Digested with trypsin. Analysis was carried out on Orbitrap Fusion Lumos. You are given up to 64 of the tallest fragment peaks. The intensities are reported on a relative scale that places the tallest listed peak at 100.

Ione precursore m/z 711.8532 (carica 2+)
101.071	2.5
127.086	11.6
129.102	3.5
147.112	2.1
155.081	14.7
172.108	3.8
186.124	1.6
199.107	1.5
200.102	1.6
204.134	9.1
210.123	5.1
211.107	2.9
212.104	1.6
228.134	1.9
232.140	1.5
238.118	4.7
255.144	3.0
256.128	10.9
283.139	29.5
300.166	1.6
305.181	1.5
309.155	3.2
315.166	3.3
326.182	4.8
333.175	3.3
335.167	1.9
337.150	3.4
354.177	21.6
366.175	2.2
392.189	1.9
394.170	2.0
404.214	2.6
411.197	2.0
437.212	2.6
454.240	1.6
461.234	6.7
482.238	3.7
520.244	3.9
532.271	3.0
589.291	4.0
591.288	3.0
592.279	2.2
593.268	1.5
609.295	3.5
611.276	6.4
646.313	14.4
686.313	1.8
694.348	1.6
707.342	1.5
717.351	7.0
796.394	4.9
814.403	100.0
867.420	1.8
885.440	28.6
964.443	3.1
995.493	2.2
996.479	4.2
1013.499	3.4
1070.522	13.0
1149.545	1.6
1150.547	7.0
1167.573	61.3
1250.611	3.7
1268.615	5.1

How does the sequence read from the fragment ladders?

The precursor has m/z 711.8532 and charge 2+, which gives a neutral mass of 1421.692 Da.

The y series goes from the C-terminus, and its starting value is water plus a proton (19.018):
y1 147.112: +128.094 = K
y2 204.134: +57.022 = G
y3 333.175: +129.041 = E
y4 404.214: +71.039 = A
y5 461.234: +57.020 = G
y6 532.271: +71.037 = A
y7 589.291: +57.020 = G
y8 646.313: +57.022 = G
y9 717.351: +71.038 = A
y10 814.403: +97.052 = P
y11 885.440: +71.037 = A
y12 1013.499: +128.059 = Q
y13 1070.522: +57.023 = G
y14 1167.573: +97.051 = P
y15 1268.615: +101.042 = T
MH+ - last y ion: 154.08 = a gap (could be G + P, in either order)

b ladder, read from the N-terminal end, beginning with a proton (1.007):
b2 155.081: +154.074 = a gap (could be G + P, in either order)
b3 256.128: +101.047 = T
b 609.295: +353.167 = a gap (residues unknown)

Result: <gap 154.074>TPGQAPAGGAGAEGK, incomplete where a mass is shown.

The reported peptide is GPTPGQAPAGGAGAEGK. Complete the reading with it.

154.074 = GP (calculated 154.074)
Total: 1421.690 Da calculated, 1421.692 Da from the precursor.

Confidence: secure
Identified fragments: 101.071 is imm. Q; 127.086 is a(2)+; 129.102 is y(1)-H2O+; 147.112 is y(1)+; 155.081 is b(2)+; 172.108 is internal QA-CO; 186.124 is y(2)-H2O+; 199.107 is internal PT; 200.102 is internal QA; 204.134 is y(2)+; 228.134 is a(3)+; 238.118 is b(3)-H2O+; 256.128 is b(3)+; 283.139 is internal PGQ; 315.166 is y(3)-H2O+; 333.175 is y(3)+; 335.167 is b(4)-H2O+; 354.177 is internal PGQA; 392.189 is b(5)-H2O+; 404.214 is y(4)+; 411.197 is internal PAGGAG; 461.234 is y(5)+; 532.271 is y(6)+; 589.291 is y(7)+; 591.288 is b(7)-H2O+; 609.295 is b(7)+; 646.313 is y(8)+; 717.351 is y(9)+; 796.394 is y(10)-H2O+; 814.403 is y(10)+; 885.440 is y(11)+; 995.493 is y(12)-H2O+; 996.479 is y(12)-NH3+; 1013.499 is y(12)+; 1070.522 is y(13)+; 1150.547 is y(14)-NH3+; 1167.573 is y(14)+; 1250.611 is y(15)-H2O+; 1268.615 is y(15)+